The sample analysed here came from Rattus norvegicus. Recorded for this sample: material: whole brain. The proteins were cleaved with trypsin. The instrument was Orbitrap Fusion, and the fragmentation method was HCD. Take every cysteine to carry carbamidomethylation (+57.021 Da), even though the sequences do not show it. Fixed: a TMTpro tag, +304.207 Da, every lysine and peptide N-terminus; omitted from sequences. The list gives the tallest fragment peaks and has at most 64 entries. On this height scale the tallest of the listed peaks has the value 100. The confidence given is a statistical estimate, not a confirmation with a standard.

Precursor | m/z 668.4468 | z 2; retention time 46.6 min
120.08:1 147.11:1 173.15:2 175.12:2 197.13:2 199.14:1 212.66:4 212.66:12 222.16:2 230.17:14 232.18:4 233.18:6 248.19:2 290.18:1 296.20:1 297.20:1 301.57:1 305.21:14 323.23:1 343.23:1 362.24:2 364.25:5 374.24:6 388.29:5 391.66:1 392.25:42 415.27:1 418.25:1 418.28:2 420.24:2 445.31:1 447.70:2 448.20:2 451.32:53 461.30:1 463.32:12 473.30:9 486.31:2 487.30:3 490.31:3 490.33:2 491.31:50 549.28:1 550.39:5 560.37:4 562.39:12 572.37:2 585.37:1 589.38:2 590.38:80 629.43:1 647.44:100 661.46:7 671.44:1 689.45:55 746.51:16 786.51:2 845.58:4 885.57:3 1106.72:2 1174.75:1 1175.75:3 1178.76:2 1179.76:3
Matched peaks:
| m/z | ion |
|---|---|
| 451.32 | y1 +K |
| 550.39 | y2 +V |
| 647.44 | y3 +P |
| 746.51 | y4 +V |
| 845.58 | y5 +V |
| 392.25 | b1 +S |
| 491.31 | b2 +V |
| 590.38 | b3 +V |
| 689.45 | b4 +V |
| 786.51 | b5 +P |
| 885.57 | b6 +V |
| 629.43 | y3-18 |
| 473.30 | b2-18 |
| 572.37 | b3-18 |
| 671.44 | b4-18 |
| 364.25 | a1 |
| 463.32 | a2 |
| 562.39 | a3 |
| 661.46 | a4 |
| 197.13 | internal VP |
| 199.14 | internal VV |
| 296.20 | internal VVP |
| 305.21 | cleaved tag |
Peptide call: SVVVPVK [99%]
Formula: C50[13C]14H112N10[15N]4O15; Calculated mass: 1334.8783 Da; Precursor mass error: +0.6 ppm; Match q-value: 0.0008; From protein: Neurobeachin (Nbea, A0A8I6AP41); Protein's organism: Rattus norvegicus; Order not shown by the fragments: none